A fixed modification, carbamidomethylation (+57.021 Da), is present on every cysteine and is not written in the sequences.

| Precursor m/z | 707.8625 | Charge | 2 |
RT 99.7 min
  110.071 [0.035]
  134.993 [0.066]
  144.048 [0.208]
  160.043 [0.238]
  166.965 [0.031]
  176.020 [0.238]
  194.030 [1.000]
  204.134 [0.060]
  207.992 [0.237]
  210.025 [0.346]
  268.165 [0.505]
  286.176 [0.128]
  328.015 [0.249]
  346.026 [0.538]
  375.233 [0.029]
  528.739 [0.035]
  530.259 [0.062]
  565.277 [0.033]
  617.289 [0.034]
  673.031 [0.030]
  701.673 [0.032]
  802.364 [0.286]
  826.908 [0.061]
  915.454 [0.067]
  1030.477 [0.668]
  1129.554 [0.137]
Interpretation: ATIVDLNASPEER (near certain, 99%)
Calculated mass: 1413.7100 Da
Mass error: +0.3 ppm
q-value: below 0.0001
Species: Pseudomonas putida
Order not shown by the fragments: A1-I3, N7-A8, P10-R13
Matched peaks: 268.165 b3-H2O, 286.176 b3, 530.259 y4, 565.277 y10 2+, 617.289 y5, 802.364 y7, 915.454 y8, 1030.477 y9, 1129.554 y10

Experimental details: Taxon: Pseudomonas putida KT2440. Digestion protease: trypsin. Instrument | LTQ Orbitrap XL.